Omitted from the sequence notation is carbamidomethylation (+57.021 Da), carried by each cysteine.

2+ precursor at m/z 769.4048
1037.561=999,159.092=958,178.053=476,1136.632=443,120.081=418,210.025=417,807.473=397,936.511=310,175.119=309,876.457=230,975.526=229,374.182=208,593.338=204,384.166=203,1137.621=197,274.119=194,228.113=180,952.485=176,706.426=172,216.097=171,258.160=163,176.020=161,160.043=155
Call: AGSWVTETISFALR 0.99
Molecular formula: C70H108N18O21
Calculated monoisotopic mass: 1536.7936 Da
Precursor mass error: +0.9 ppm
Matched intensity: 65%
Bonds covered: 8 of 13
Peak annotations:
1037.561=999 (y9+),159.092=958 (imm(W)),178.053=476 (?),1136.632=443 (y10+),120.081=418 (imm(F)),210.025=417 (?),807.473=397 (y7+),936.511=310 (y8+),175.119=309 (y1+),876.457=230 (?),975.526=229 (?),374.182=208 (?),593.338=204 (y5+),384.166=203 (b4-H2O+),1137.621=197 (?),274.119=194 (internal SW),228.113=180 (?),952.485=176 (?),706.426=172 (y6+),216.097=171 (b3+),258.160=163 (?),176.020=161 (?),160.043=155 (?)

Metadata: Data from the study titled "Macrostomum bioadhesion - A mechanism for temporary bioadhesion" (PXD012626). Species: Macrostomum lignano. The study identifies the proteins behind temporary adhesion in the flatworm Macrostomum lignano. Adhesive footprints from intact and tail-amputated worms, deglycosylated tail tissue, and lectin PNA pull-downs with blocked-lectin controls were analysed by LC-MS/MS after digestion with different proteases. Sample conditions: strain: DV1; material: adhesive footprints. The proteins had been digested by trypsin. Spectra from Q Exactive, fragmentation method HCD.